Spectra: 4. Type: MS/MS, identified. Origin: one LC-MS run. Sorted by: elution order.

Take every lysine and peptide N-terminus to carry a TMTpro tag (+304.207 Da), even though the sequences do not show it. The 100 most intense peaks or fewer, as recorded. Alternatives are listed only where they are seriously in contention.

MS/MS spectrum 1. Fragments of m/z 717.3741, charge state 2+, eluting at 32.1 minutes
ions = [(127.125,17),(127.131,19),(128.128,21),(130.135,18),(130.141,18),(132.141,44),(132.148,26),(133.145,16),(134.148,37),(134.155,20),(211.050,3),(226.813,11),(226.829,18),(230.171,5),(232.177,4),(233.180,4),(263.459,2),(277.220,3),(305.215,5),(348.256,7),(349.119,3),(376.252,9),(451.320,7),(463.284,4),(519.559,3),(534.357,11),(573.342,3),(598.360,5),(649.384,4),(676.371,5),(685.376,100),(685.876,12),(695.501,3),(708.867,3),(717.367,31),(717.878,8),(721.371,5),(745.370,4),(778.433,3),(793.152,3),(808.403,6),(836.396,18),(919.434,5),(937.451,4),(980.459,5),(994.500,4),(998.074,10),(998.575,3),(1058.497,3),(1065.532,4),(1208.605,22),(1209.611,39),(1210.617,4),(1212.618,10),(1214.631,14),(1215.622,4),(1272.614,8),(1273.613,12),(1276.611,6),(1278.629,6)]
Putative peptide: ASEEDM[Oxidation]K
Conf.: 0.90
Calculated monoisotopic mass: 1432.7365 Da | Order taken from the database: none
Interpreted peaks:
127.125  reporter ion
127.131  reporter ion
128.128  reporter ion
130.135  reporter ion
130.141  reporter ion
132.141  reporter ion
132.148  reporter ion
133.145  reporter ion
134.148  reporter ion
134.155  reporter ion
305.215  cleaved tag
348.256  a1
376.252  b1
451.320  y1
463.284  b2
534.357  y2-CH4SO
598.360  y2
649.384  y3-CH4SO
685.376  p-CH4SO(2+)
685.876  p-CH4SO(2+)+i
708.867  p-NH3(2+)
721.371  b4
808.403  a5
836.396  b5
919.434  b6-CH4SO
994.500  y6-CH4SO
1058.497  y6

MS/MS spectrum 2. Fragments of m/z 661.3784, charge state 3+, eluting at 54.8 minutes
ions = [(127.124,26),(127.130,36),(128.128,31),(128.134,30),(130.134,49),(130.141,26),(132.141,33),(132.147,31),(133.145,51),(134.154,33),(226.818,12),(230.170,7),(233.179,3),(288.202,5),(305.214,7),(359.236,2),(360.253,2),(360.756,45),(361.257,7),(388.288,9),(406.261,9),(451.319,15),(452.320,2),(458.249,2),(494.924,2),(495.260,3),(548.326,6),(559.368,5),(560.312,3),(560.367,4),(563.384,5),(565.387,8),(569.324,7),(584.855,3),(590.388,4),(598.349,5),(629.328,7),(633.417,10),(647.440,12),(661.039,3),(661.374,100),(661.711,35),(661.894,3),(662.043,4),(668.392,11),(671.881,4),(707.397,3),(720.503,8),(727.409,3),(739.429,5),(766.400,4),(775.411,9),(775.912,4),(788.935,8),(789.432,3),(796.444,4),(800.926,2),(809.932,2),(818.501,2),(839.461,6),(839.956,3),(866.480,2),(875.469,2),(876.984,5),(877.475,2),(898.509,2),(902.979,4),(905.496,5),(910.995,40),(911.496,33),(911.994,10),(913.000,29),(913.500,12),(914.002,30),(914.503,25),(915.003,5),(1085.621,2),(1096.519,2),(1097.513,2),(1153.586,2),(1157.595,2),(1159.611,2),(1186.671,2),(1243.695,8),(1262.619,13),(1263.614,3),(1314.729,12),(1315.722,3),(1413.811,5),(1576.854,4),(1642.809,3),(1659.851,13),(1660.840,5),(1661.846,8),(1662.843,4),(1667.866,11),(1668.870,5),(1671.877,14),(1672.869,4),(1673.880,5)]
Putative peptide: TYVAGTSYDLRK
Conf.: 0.99
Calculated monoisotopic mass: 1981.1130 Da | Order taken from the database: S7-D9, L10-R11
Interpreted peaks:
127.124  reporter ion
127.130  reporter ion
128.128  reporter ion
128.134  reporter ion
130.134  reporter ion
130.141  reporter ion
132.141  reporter ion
132.147  reporter ion
133.145  reporter ion
134.154  reporter ion
305.214  cleaved tag
360.756  y3(2+)
361.257  y3(2+)+i
406.261  b1
451.319  y1
452.320  y1+i
569.324  b2
590.388  y2-NH3
661.374  p(3+)
661.711  p(3+)+i
662.043  p(3+)+2i
668.392  b3
707.397  y10(2+)
720.503  y3
739.429  b4
766.400  b11(2+)
788.935  y11(2+)
789.432  y11(2+)+i
796.444  b5
818.501  y4-NH3
1085.621  y6
1186.671  y7
1243.695  y8
1262.619  b9
1263.614  b9+i
1314.729  y9
1315.722  y9+i
1413.811  y10
1576.854  y11

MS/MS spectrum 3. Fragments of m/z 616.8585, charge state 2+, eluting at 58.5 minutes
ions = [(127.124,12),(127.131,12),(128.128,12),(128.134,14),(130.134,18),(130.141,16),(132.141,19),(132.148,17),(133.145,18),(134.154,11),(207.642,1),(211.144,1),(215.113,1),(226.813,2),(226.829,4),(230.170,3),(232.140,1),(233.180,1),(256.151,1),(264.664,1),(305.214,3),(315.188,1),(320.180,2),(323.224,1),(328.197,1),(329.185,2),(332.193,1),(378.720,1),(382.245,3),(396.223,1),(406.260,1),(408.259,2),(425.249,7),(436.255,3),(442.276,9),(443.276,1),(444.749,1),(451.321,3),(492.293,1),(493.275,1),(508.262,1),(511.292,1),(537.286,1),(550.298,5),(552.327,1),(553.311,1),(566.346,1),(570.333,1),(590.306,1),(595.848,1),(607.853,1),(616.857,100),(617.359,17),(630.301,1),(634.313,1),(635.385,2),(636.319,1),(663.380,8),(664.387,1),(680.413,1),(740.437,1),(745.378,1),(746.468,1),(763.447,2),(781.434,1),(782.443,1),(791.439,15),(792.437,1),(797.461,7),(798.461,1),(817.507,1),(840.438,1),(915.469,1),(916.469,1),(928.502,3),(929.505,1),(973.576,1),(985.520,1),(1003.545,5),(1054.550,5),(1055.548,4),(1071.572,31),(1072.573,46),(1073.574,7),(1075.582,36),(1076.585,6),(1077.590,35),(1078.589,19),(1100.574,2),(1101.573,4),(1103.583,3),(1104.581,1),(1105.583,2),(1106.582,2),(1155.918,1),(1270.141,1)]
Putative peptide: MGGLQPLGR
Conf.: 0.99
Calculated monoisotopic mass: 1231.7032 Da | Order taken from the database: P6-L7, G8-R9
Interpreted peaks:
127.124  reporter ion
127.131  reporter ion
128.128  reporter ion
128.134  reporter ion
130.134  reporter ion
130.141  reporter ion
132.141  reporter ion
132.148  reporter ion
133.145  reporter ion
134.154  reporter ion
215.113  y2-NH3
232.140  y2
305.214  cleaved tag
328.197  y3-NH3
396.223  internal GLQP
408.259  a1
425.249  y4-NH3
436.255  b1
442.276  y4
443.276  y4+i
493.275  b2
550.298  b3
553.311  y5-NH3
570.333  y5
607.853  p-H2O(2+)
616.857  p(2+)
617.359  p(2+)+i
635.385  a4
663.380  b4
664.387  b4+i
740.437  y7
763.447  a5
791.439  b5
792.437  b5+i
797.461  y8
798.461  y8+i

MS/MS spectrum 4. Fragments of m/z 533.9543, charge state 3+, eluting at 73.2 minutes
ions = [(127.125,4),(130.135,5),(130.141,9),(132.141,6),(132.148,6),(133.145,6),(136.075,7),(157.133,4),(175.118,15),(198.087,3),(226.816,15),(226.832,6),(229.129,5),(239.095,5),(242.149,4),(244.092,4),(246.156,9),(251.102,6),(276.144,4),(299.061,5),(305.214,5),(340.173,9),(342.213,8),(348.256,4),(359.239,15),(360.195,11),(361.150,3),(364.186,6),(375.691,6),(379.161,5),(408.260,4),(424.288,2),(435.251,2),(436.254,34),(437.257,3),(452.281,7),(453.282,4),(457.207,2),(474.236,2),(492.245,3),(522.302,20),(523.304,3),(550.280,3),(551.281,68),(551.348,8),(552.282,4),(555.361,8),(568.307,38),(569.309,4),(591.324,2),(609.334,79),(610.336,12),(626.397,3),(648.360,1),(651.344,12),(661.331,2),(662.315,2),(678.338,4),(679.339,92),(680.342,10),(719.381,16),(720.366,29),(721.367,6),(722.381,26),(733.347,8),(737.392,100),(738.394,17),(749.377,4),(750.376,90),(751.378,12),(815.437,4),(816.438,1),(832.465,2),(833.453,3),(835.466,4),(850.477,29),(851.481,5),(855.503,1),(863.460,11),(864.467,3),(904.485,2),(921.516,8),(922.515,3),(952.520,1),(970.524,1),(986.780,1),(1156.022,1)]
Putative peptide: MDQALQSYLAR
Conf.: 0.99
Calculated monoisotopic mass: 1598.8411 Da | Order taken from the database: none
Interpreted peaks:
127.125  reporter ion
130.135  reporter ion
130.141  reporter ion
132.141  reporter ion
132.148  reporter ion
133.145  reporter ion
136.075  immonium Y
175.118  y1
229.129  y2-NH3
242.149  internal LQ
244.092  internal DQ
246.156  y2
251.102  internal SY
305.214  cleaved tag
342.213  y3-NH3
359.239  y3
360.195  y6-H2O(2+)
361.150  internal QSY-H2O
364.186  internal SYL
379.161  internal QSY
408.260  a1
436.254  b1
437.257  b1+i
492.245  internal LQSY
522.302  y4
523.304  y4+i
551.281  b2
552.282  b2+i
591.324  y5-H2O
609.334  y5
610.336  y5+i
651.344  a3
661.331  b3-H2O
662.315  b3-NH3
679.339  b3
680.342  b3+i
719.381  y6-H2O
720.366  y6-NH3
721.367  y6-NH3+i
722.381  a4
733.347  b4-NH3
737.392  y6
738.394  y6+i
750.376  b4
751.378  b4+i
832.465  y7-H2O
833.453  y7-NH3
835.466  a5
850.477  y7
851.481  y7+i
863.460  b5
864.467  b5+i
904.485  y8-NH3
921.516  y8
922.515  y8+i

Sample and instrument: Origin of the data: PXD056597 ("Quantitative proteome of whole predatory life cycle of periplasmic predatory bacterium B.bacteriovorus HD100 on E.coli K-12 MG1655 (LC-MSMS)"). The sample comes from Bdellovibrio bacteriovorus HD100. The protease here was trypsin. Instrument used: Orbitrap Fusion Lumos.